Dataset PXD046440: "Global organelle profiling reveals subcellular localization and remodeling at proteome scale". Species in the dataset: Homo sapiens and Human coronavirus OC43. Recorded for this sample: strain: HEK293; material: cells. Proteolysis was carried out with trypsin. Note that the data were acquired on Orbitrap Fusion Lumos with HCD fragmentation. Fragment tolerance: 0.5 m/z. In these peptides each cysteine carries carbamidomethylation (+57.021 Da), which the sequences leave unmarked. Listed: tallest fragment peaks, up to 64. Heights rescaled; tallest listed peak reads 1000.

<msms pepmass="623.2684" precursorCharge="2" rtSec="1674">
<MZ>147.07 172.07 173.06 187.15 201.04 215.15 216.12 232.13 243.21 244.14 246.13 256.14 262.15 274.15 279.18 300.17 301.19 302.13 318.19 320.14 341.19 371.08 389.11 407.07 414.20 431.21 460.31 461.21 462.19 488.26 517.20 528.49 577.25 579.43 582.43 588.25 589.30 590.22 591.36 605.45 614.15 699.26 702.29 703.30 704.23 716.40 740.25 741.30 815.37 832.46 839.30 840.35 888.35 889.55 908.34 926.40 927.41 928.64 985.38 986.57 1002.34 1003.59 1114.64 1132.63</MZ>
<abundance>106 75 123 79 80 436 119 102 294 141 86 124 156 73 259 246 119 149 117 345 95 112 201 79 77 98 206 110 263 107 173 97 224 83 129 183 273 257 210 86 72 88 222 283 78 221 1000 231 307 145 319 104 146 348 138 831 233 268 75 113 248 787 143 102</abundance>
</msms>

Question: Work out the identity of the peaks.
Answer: 147.07 is y1; 173.06 is b2; 262.15 is y2; 302.13 is b3-H2O; 320.14 is b3; 389.11 is b4-H2O; 407.07 is b4; 462.19 is y4; 577.25 is y5; 614.15 is precursor-H2O 2+; 740.25 is y6; 741.30 is y6 13C; 839.30 is y7; 840.35 is y7 13C; 908.34 is y8-H2O; 926.40 is y8; 927.41 is y8 13C

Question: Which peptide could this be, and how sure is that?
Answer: DGM(ox)SVYDSLDK
ID confidence: 99%

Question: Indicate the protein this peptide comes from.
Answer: Serine/threonine-protein kinase A-Raf (ARAF, P10398, Homo sapiens), residues 37 to 47.

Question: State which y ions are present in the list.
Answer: y1, y2, y4, y5, y6, y7 and y8.